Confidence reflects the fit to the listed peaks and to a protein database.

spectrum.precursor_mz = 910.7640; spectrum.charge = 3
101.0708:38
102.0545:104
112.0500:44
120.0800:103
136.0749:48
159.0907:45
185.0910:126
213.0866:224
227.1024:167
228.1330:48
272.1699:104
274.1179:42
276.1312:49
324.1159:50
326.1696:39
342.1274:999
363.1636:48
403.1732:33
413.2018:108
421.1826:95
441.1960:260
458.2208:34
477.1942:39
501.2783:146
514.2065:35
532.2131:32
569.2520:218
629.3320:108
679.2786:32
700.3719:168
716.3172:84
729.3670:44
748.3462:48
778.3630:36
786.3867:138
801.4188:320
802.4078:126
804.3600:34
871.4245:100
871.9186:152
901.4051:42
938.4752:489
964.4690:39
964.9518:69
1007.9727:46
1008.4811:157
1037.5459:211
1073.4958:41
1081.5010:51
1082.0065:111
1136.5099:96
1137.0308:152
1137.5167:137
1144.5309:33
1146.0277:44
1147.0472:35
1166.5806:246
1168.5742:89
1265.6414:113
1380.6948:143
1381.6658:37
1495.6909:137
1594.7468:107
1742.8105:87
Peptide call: DPEVQFSWFVDDVEVHTAQTQPR (very strong)
Mods: none
Elemental formula: C122H176N32O40
Intensity explained: 81%
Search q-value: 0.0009
Precursor neutral mass: 2729.270 Da
Peptide ends: one end was not made by the enzyme
Stretches of unproven order: D1-P2, T20-Q21, P22-R23
Annotated peaks:
| m/z | ion |
|---|---|
| 101.0708 | Q immonium |
| 102.0545 | E immonium |
| 120.0800 | F immonium |
| 159.0907 | W immonium |
| 185.0910 | a2 |
| 213.0866 | b2 |
| 227.1024 | internal PE |
| 228.1330 | internal VQ |
| 272.1699 | y2 |
| 274.1179 | internal SW |
| 276.1312 | internal QF |
| 324.1159 | b3-H2O |
| 326.1696 | internal PEV |
| 342.1274 | b3 |
| 363.1636 | internal QFS |
| 403.1732 | internal FSW-H2O |
| 413.2018 | a4 |
| 421.1826 | internal FSW |
| 441.1960 | b4 |
| 477.1942 | internal FVDD |
| 501.2783 | y4 |
| 569.2520 | b5 |
| 629.3320 | y5 |
| 700.3719 | y6 |
| 716.3172 | b6 |
| 748.3462 | y13(2+) |
| 801.4188 | y7 |
| 871.4245 | y15(2+) |
| 871.9186 | y15(2+)+i |
| 938.4752 | y8 |
| 964.4690 | y16(2+) |
| 1007.9727 | y17(2+) |
| 1037.5459 | y9 |
| 1081.5010 | y18(2+) |
| 1082.0065 | y18(2+)+i |
| 1136.5099 | b9 |
| 1137.0308 | y19-NH3(2+) |
| 1166.5806 | y10 |
| 1265.6414 | y11 |
| 1380.6948 | y12 |
| 1495.6909 | y13 |
| 1594.7468 | y14 |

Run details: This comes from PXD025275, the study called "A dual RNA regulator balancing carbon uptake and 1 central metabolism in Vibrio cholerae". The sample was obtained from Vibrio cholerae O1 biovar El Tor str. N16961. The sample: material: cell lysate immunoprecipitate; genotype: wild type with SPA-tagged vcdP over-expression plasmid; treatment: anti-FLAG pull-down; medium: LB; time: mid-log phase. The digestion used trypsin. The instrument was Q Exactive Plus, and the fragmentation method was HCD.